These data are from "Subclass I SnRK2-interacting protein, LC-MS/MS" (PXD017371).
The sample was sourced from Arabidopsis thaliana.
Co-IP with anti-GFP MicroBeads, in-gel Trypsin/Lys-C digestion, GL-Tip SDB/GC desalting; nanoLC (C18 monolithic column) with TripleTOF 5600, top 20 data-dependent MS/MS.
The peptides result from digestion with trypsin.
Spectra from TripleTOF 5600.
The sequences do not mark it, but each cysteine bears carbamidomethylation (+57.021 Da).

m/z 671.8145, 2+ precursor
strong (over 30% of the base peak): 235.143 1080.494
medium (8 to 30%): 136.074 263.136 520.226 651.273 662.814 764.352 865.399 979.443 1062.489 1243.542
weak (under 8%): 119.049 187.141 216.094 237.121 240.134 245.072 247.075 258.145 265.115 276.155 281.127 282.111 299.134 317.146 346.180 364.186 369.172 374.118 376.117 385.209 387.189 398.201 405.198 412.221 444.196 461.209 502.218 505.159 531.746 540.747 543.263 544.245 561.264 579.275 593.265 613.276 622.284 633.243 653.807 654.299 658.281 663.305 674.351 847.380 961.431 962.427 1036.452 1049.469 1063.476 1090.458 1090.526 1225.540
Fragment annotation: 276.155 -> y2; 405.198 -> y3; 520.226 -> y4; 651.273 -> y5; 764.352 -> y6; 865.399 -> y7; 979.443 -> y8; 1080.494 -> y9; 540.747 -> y9(2+); 1243.542 -> y10; 622.284 -> y10(2+); 263.136 -> b2; 364.186 -> b3; 579.275 -> b5; 258.145 -> y2-H2O; 387.189 -> y3-H2O; 502.218 -> y4-H2O; 633.243 -> y5-H2O; 847.380 -> y7-H2O; 961.431 -> y8-H2O; 962.427 -> y8-NH3; 1062.489 -> y9-H2O; 1063.476 -> y9-NH3; 531.746 -> y9-H2O(2+); 1225.540 -> y10-H2O; 613.276 -> y10-H2O(2+); 346.180 -> b3-H2O; 461.209 -> b4-NH3; 561.264 -> b5-H2O; 674.351 -> b6-H2O; 1049.469 -> b9-H2O; 235.143 -> a2; 662.814 -> precursor-H2O(2+); 663.305 -> precursor-NH3(2+); 247.075 -> internal MD; 299.134 -> internal TNT-H2O; 317.146 -> internal TNT; 374.118 -> internal DEE; 376.117 -> internal MDE; 505.159 -> internal MDEE; 136.074 -> imm(Y)
Peptide call: VYTNTLMDEEK (prob. 99%)
Modified residues: none | Molecular formula: C57H91N13O22S | Theoretical neutral mass: 1341.6122 Da | Error: +1.6 ppm | Bonds covered: 9 of 10 | Order taken from the database: E10-K11